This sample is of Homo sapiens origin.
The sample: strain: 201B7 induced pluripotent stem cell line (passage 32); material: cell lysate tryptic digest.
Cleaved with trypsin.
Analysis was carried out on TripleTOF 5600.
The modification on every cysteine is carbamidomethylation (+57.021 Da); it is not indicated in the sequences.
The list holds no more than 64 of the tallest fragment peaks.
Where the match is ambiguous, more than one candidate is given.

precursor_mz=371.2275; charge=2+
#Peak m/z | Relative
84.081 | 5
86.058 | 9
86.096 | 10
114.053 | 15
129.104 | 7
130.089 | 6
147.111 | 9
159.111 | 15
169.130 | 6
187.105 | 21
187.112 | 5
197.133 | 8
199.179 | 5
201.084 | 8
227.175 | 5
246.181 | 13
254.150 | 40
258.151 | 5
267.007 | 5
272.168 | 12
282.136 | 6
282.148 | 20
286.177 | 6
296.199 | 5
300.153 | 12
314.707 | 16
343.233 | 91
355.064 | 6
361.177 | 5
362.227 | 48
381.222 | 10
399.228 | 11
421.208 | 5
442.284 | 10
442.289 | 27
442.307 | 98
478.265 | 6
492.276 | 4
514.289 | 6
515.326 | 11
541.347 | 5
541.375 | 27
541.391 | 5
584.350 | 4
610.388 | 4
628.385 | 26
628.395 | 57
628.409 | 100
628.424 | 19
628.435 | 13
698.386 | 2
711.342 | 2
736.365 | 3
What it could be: {"AEVVPVK": "35%", "(+42.01)-ASVVPVK": "25%"}
The fragments do not clearly separate these candidates.
Precursor neutral mass: 740.440 Da
What each peak is (first sequence):
imm(K-NH3): 84.081
y1+: 147.111
b2+: 201.084
y2+: 246.181
b3-H2O+: 282.148
b3+: 300.153
y3+: 343.233
precursor-H2O++: 362.227
b4+: 399.228
y4+: 442.307
b5-H2O+: 478.265
y5+: 541.375